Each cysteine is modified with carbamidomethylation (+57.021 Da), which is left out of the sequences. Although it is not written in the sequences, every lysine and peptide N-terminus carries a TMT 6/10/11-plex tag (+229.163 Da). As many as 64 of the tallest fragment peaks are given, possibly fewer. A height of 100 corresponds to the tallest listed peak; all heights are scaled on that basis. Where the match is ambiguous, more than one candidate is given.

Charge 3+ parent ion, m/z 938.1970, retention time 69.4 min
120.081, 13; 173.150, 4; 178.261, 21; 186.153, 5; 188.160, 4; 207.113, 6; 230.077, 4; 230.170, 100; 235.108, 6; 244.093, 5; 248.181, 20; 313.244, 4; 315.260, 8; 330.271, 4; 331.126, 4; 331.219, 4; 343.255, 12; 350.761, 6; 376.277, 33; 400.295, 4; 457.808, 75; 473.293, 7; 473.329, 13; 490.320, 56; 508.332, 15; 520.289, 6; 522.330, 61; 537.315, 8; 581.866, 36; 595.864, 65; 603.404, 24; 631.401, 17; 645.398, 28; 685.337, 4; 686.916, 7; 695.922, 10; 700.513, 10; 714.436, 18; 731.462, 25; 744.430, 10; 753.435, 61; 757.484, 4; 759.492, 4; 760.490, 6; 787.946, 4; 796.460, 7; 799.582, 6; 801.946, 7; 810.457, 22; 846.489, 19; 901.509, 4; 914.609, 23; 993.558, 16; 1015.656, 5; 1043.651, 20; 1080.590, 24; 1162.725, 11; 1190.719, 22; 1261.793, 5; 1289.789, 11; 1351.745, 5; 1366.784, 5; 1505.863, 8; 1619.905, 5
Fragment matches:
376.277	y1
490.320	y2
603.404	y3
731.462	y4
846.489	y5
993.558	y6
1080.590	y7
343.255	b1
700.513	b2
350.761	b2²⁺
799.582	b3
400.295	b3²⁺
914.609	b4
457.808	b4²⁺
1043.651	b5
522.330	b5²⁺
1190.719	b6
595.864	b6²⁺
1289.789	b7
645.398	b7²⁺
695.922	b8²⁺
1505.863	b9
753.435	b9²⁺
1619.905	b10
810.457	b10²⁺
473.293	y2-NH3
714.436	y4-NH3
686.916	b8-H2O²⁺
744.430	b9-H2O²⁺
801.946	b10-NH3²⁺
901.509	b12-H2O²⁺
315.260	a1
1015.656	a5
1162.725	a6
1261.793	a7
207.113	int. SF-CO
230.077	int. DN
235.108	int. SF
244.093	int. DQ
331.126	int. TDN
120.081	F immonium
230.170	tag ion
Best candidate: IKVDEFVTDNLSFDQINK
Confidence: firm, 99%
Precursor mass error: +2.3 ppm
Share of listed intensity explained: 81%
Bond coverage: 17 of 17
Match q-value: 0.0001
Source protein: S-(hydroxymethyl)glutathione dehydrogenase (Adh5, A0A061ILB4)
Protein positions: 340-357
Observed mass: 2811.569 Da

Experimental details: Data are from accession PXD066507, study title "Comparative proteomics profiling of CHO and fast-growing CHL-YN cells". Source organism: Cricetulus griseus. Recorded for this sample: tmt channels: CHO-K1-IgG cells, CHL-YN-IgG cells, lung tissue (triplicates); fraction: 24. Cleaved with trypsin. Measured on Orbitrap Fusion Lumos (HCD).